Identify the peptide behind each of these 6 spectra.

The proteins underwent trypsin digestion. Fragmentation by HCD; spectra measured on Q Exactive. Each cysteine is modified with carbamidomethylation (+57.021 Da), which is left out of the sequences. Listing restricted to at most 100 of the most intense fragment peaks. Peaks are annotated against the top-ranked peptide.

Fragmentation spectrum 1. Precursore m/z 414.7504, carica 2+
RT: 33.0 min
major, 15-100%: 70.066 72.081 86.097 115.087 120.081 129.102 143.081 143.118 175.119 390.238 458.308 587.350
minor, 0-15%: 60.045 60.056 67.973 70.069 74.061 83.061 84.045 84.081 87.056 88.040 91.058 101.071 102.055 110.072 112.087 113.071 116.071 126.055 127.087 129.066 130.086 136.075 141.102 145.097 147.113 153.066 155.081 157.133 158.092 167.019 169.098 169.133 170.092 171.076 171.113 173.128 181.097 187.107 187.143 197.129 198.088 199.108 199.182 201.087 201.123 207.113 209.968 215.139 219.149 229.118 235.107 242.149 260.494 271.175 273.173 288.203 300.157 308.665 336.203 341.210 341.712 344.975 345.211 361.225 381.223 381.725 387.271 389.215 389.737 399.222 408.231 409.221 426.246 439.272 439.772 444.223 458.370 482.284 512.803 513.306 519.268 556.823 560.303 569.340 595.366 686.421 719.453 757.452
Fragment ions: 175.119 y1+ +R; 288.203 y2+ +L; 387.271 y3+ +V; 458.308 y4+ +A; 587.350 y5+ +E; 686.421 y6+ +V; 757.452 y7+ +A; 143.081 b2+ +AA; 242.149 b3+ +V; 158.092 y1-NH3+; 271.175 y2-NH3+; 569.340 y5-H2O+; 115.087 a2+; 143.118 internal AV-CO; 171.113 internal AV; 201.087 internal EA; 201.123 internal VE-CO; 229.118 internal VE; 300.157 internal AVE; 399.222 internal VEAV; 72.081 imm(V); 84.045 imm(E-H2O); 86.097 imm(L/I); 102.055 imm(E); 112.087 imm(R-NH3)
Candidates, best first:
  AAVEAVLR (99%)

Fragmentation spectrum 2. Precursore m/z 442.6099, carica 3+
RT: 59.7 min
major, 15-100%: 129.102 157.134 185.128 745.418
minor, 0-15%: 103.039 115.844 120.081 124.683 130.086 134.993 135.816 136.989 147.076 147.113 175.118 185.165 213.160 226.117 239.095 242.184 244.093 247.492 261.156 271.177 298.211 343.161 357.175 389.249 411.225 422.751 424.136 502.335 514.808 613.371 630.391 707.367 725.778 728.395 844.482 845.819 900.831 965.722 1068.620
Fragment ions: 147.113 y1+ +K; 261.156 y2+ +N; 389.249 y3+ +K; 502.335 y4+ +L; 630.391 y5+ +Q; 745.418 y6+ +D; 844.482 y7+ +V; 422.751 y7++; 514.808 y9++ +AL; 185.128 b2+ +AL; 298.211 b3+ +L; 129.102 y1-H2O+; 130.086 y1-NH3+; 613.371 y5-NH3+; 728.395 y6-NH3+; 157.134 a2+; 185.165 internal LV-CO; 213.160 internal LV; 242.184 internal LK; 244.093 internal DQ; 343.161 internal VDQ; 357.175 internal DQL
Candidates, best first:
  ALLALVDQLKNK (99%)

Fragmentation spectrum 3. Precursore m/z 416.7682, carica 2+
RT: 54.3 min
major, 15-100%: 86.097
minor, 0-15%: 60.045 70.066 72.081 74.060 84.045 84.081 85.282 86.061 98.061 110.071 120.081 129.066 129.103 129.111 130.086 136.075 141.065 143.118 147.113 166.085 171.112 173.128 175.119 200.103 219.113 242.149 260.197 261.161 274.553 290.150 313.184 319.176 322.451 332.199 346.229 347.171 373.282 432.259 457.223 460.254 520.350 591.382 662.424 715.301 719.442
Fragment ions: 147.113 y1+ +K; 260.197 y2+ +I; 373.282 y3+ +L; 520.350 y4+ +F; 591.382 y5+ +A; 662.424 y6+ +A; 719.442 y7+ +G; 171.112 b2+ +LG; 242.149 b3+ +A; 313.184 b4+ +A; 460.254 b5+ +F; 129.103 y1-H2O+; 130.086 y1-NH3+; 143.118 a2+; 432.259 a5+; 129.066 internal GA; 200.103 internal GAA; 219.113 internal AF; 261.161 internal FL; 290.150 internal AAF; 332.199 internal AFL; 347.171 internal GAAF; 84.081 imm(K-NH3); 86.097 imm(L/I); 120.081 imm(F)
Candidates, best first:
  LGAAFLIK (99%)

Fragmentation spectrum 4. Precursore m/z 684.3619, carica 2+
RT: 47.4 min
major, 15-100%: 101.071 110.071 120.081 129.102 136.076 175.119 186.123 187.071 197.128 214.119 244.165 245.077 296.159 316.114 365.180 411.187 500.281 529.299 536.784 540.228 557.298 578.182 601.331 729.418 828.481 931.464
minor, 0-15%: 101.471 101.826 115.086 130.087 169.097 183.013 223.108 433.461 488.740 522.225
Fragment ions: 175.119 y1+ +R; 500.281 y4+ +PVE; 601.331 y5+ +T; 729.418 y6+ +K; 536.784 y9++ +DEV; 296.159 b3+ +[Gln->pyro-Glu]-QLA; 411.187 b4+ +D; 540.228 b5+ +E; 197.128 a2+; 187.071 internal AD; 245.077 internal DE; 316.114 internal ADE; 101.071 imm(Q)
Candidates, best first:
  [Gln->pyro-Glu]-QLADEVKTPVER (99%)

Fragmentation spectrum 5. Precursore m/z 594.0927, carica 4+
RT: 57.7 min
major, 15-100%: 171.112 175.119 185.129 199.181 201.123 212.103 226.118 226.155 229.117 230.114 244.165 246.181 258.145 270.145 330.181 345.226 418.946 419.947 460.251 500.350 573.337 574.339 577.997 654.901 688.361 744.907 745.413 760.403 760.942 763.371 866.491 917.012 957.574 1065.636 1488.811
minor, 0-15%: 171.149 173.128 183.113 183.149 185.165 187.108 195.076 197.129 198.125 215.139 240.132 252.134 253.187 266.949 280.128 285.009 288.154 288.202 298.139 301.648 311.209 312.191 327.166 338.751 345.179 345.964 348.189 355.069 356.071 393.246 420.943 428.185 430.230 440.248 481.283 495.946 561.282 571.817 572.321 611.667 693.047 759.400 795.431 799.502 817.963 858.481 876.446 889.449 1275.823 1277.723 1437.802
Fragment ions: 244.165 y2+ +PK; 187.108 y3++ +E; 430.230 y4+ +G; 654.901 y12++; 760.942 y14++ +PD; 817.963 y15++ +N; 866.491 y16++ +P; 577.997 y16+++; 917.012 y17++ +T; 185.129 b2+ +AL; 226.155 y2-H2O+; 240.132 internal LGS-H2O; 258.145 internal LGS; 270.145 internal SVT-H2O; 288.154 internal SVT; 345.179 internal GSVT
Candidates, best first:
  ALLGSVTPNPDKRPIALSIGEPK (90%)

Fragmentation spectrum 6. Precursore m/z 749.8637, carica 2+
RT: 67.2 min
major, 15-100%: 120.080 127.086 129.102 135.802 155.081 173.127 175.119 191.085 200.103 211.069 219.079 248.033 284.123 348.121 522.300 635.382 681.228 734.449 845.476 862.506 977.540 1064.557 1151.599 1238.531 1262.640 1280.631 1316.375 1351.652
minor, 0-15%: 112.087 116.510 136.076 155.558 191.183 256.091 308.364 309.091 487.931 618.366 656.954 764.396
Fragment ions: 175.119 y1+ +R; 522.300 y4+ +SFL; 635.382 y5+ +L; 734.449 y6+ +V; 862.506 y7+ +Q; 977.540 y8+ +D; 1064.557 y9+ +S; 1151.599 y10+ +S; 1280.631 y11+ +E; 1351.652 y12+ +A; 219.079 b2+ +M[Oxidation]A; 348.121 b3+ +E; 618.366 y5-NH3+; 845.476 y7-NH3+; 1262.640 y11-H2O+; 155.081 b2-CH4SO+; 284.123 b3-CH4SO+; 191.085 a2+; 112.087 imm(R-NH3); 120.080 imm(F)
Candidates, best first:
  M[Oxidation]AESSDQVLSFLR (99%)